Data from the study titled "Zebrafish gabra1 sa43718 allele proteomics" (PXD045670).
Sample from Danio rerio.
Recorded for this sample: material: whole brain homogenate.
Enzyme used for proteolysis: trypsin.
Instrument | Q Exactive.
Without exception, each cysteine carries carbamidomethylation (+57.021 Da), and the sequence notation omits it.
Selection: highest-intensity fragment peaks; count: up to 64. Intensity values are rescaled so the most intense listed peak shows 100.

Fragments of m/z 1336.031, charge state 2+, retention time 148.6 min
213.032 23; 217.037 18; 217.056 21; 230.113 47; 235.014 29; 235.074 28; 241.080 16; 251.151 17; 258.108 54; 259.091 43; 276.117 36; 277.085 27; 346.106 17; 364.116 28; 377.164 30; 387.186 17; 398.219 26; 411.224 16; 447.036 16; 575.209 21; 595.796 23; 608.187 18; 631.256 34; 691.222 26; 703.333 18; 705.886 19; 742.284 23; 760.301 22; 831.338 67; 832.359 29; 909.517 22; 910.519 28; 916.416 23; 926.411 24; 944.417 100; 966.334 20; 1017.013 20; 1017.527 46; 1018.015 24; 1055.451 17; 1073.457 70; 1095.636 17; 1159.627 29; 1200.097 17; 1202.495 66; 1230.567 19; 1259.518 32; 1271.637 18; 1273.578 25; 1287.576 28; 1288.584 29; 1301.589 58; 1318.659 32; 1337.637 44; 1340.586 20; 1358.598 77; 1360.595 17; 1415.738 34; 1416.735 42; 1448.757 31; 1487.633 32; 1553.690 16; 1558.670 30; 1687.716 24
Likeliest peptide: KEEEDEALEEGVEAEDESM(ox)ETQE (confidence 0.98)
PTMs: oxidation on M19
Molecular formula: C105H163N25O54S
Theoretical neutral mass: 2670.0498 Da
Matched intensity: 52%
Bonds covered: 14 of 22
Species: Danio rerio
Ion assignments:
230.113: int. TQ
235.074: int. SM(ox)
258.108: y2-18
259.091: y2-17
276.117: y2
277.085: int. M(ox)E
346.106: int. ESM(ox)-18
364.116: int. ESM(ox)
377.164: y3
387.186: b3
631.256: b5
742.284: b6-18
760.301: b6
831.338: b7
916.416: a8
926.411: b8-18
944.417: b8
966.334: y8-18
1055.451: b9-18
1073.457: b9
1202.495: b10
1259.518: b11
1340.586: b12-18
1358.598: b12
1487.633: b13
1558.670: b14
1687.716: b15